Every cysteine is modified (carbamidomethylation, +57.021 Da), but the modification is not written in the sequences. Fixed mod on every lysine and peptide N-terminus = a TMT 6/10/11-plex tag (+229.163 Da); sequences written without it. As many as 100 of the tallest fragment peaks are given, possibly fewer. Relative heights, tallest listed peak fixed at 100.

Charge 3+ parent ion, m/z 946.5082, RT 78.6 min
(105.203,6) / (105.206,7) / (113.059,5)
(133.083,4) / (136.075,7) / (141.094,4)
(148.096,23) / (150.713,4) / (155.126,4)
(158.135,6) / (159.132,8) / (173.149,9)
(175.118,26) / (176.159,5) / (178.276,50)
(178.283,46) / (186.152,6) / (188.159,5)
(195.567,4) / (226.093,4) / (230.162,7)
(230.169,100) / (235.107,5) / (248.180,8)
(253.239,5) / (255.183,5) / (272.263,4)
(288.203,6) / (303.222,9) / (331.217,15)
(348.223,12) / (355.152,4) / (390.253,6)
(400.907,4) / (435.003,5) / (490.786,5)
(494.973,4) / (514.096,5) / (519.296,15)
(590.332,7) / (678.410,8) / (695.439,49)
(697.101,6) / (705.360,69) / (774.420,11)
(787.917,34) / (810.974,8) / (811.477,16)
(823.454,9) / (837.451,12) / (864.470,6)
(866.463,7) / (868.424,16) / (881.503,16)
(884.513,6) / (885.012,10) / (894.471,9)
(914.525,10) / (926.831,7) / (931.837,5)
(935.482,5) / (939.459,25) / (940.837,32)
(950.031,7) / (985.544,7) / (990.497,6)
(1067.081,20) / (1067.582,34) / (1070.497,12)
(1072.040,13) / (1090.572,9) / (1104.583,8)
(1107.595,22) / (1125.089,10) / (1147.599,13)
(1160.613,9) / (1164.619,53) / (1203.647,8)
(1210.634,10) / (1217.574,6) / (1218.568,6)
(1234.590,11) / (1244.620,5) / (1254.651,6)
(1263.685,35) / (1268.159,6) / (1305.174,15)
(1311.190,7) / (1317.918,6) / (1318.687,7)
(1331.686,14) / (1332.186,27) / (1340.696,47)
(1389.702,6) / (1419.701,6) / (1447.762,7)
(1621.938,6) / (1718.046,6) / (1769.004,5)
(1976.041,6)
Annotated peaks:
y1 +R 175.118
y3 +KY 695.439
y3++ 348.223
y5 +AD 881.503
y7 +PE 1107.595
y8 +G 1164.619
y9 +V 1263.685
y10++ +K 810.974
y11++ +F 884.513
y12++ +M 950.031
y13++ +A 985.544
y14++ +Y 1067.081
y17++ +TAD 1210.634
b1 +T 331.217
b3 +ST 519.296
b4 +A 590.332
b5 +D 705.360
b6 +Y 868.424
b7 +A 939.459
b8 +M 1070.497
b9 +F 1217.574
b10++ +K 787.917
b11++ +V 837.451
b16++ 1072.040
y3-NH3 678.410
y5-NH3 864.470
y7-NH3 1090.572
y8-NH3 1147.599
a1 303.222
a2 390.253
parent-NH3+++ 940.837
YA internal 235.107
immonium Y 136.075
tag ion 230.169
y11++ iso1 885.012
y14++ iso1 1067.582
b9 iso1 1218.568
Ranking:
#1 TSTADYAMFKVGPEADKYR - 0.99
Formula: C119[13C]12H204N27[15N]3O37S
Monoisotopic mass: 2836.5038 Da
Explained intensity: 56%
Backbone bonds with an ion: 15 of 18
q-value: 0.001
Stretches of unproven order: P13-E14, A15-D16, K17-Y18

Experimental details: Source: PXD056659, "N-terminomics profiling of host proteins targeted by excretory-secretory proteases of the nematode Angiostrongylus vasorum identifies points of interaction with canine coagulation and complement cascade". The study covers Canis lupus familiaris and Angiostrongylus vasorum. Conditions of this sample: material: plasma (citrate); health: healthy; tmt channels: Angiostrongylus vasorum ESP-treated and PBS control, 5 dogs each; extract: post-polymer N-terminal peptides (TAILS). The proteins had been digested by trypsin. The instrument was Orbitrap Fusion Lumos, and the fragmentation method was HCD.